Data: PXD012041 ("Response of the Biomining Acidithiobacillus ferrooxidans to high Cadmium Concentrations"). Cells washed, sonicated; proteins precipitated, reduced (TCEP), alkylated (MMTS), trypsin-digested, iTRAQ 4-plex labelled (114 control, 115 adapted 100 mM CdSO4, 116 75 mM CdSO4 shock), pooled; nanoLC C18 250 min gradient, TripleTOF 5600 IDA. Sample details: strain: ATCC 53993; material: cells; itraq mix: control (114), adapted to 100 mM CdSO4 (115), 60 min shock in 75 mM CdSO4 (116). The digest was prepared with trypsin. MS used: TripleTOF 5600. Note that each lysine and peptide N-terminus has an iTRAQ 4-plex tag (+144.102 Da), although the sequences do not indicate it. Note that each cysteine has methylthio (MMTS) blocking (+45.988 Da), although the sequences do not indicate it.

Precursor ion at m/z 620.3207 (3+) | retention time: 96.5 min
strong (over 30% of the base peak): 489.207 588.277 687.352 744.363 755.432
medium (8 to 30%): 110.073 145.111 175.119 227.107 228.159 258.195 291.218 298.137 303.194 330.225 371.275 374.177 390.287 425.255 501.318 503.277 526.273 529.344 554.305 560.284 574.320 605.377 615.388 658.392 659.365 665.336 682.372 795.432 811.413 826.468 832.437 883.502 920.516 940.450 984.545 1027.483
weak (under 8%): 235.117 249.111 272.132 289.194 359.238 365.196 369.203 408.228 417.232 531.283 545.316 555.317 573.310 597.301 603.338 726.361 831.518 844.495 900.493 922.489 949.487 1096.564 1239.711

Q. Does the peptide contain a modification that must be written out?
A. No, none to report.

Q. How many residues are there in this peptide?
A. Residue count: 18.

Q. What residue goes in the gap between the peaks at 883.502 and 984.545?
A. It works out to 101.043, which fits threonine (T) (residue mass 101.048).

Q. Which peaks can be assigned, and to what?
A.
* 489.207 = b4
* 588.277 = b5
* 755.432 = y7
* 744.363 = b7
* 687.352 = b6
* 658.392 = y6
* 883.502 = y9
* 529.344 = y5
* 145.111 = tag ion
* 298.137 = APE internal
* 175.119 = y1
* 826.468 = y8
* 374.177 = b3
* 984.545 = y10
* 359.238 = y3
* 726.361 = b7-H2O

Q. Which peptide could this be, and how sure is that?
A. DGGDVVGMTGAPEAVLAR
Confidence in the match: almost certain, 99%
Alternative assignments: none in contention

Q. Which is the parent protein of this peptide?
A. Probable S-methyl-5'-thioinosine phosphorylase (DN052_06390, A0A2W1KTS8), residues 178 to 195; number of other genes with the same peptide: 1.

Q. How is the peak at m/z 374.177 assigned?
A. m/z: 374.177 | Ion: b3 | Description: the first 3 residues (DGG), charge 1+